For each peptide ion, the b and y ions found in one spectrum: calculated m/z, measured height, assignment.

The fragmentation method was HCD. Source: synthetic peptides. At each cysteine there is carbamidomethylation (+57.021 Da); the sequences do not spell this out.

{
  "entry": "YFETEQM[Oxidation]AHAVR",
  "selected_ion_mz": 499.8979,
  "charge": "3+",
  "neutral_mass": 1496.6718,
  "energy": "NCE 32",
  "peaks": {"175.119": [52, "y1"], "241.645": [6, "y4^2+"], "274.187": [35, "y2"], "277.164": [4, "y5^2+"], "311.139": [50, "b2"], "345.224": [78, "y3"], "350.682": [9, "y6^2+"], "414.711": [18, "y7^2+"], "440.182": [6, "b3"], "479.232": [28, "y8^2+"], "482.283": [81, "y4"], "529.756": [100, "y9^2+"], "553.320": [49, "y5"], "594.277": [66, "y10^2+"], "667.812": [33, "y11^2+"], "700.356": [41, "y6"], "798.330": [2, "b6"], "828.414": [36, "y7"], "957.457": [18, "y8"], "1058.505": [13, "y9"]}
}

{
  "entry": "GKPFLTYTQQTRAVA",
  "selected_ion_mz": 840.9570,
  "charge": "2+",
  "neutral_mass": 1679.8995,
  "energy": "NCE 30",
  "peaks": {"186.124": [30, "b2"], "416.262": [7, "y4"], "430.245": [7, "b4"], "517.309": [13, "y5"], "543.329": [11, "b5"], "645.368": [14, "y6"], "711.380": [13, "b12^2+"], "748.399": [60, "y13^2+"], "773.426": [22, "y7"], "796.433": [24, "b14^2+"], "812.446": [8, "y14^2+"], "874.474": [46, "y8"], "1037.537": [45, "y9"], "1138.585": [100, "y10"], "1251.669": [53, "y11"], "1398.738": [24, "y12"], "1495.790": [44, "y13"]}
}

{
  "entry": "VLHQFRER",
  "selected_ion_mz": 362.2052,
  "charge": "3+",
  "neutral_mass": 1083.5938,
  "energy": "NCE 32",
  "peaks": {"175.119": [40, "y1"], "213.160": [2, "b2"], "304.162": [12, "y2"], "304.169": [12, "y4^2+"], "368.198": [27, "y5^2+"], "436.728": [100, "y6^2+"], "493.270": [52, "y7^2+"], "607.331": [4, "y4"], "735.390": [10, "y5"]}
}

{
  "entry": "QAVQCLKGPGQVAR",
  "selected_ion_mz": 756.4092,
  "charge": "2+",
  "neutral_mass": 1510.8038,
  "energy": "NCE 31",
  "peaks": {"175.119": [27, "y1"], "200.103": [18, "b2"], "246.156": [6, "y2"], "299.171": [26, "b3"], "345.224": [7, "y3"], "427.230": [11, "b4"], "543.298": [8, "y10^2+"], "587.261": [6, "b5"], "607.327": [10, "y11^2+"], "627.357": [31, "y6"], "656.861": [21, "y12^2+"], "684.379": [100, "y7"], "692.380": [12, "y13^2+"], "700.345": [5, "b6"], "812.474": [43, "y8"], "885.461": [5, "b8"], "925.558": [23, "y9"], "1085.588": [33, "y10"], "1213.647": [26, "y11"], "1312.715": [9, "y12"]}
}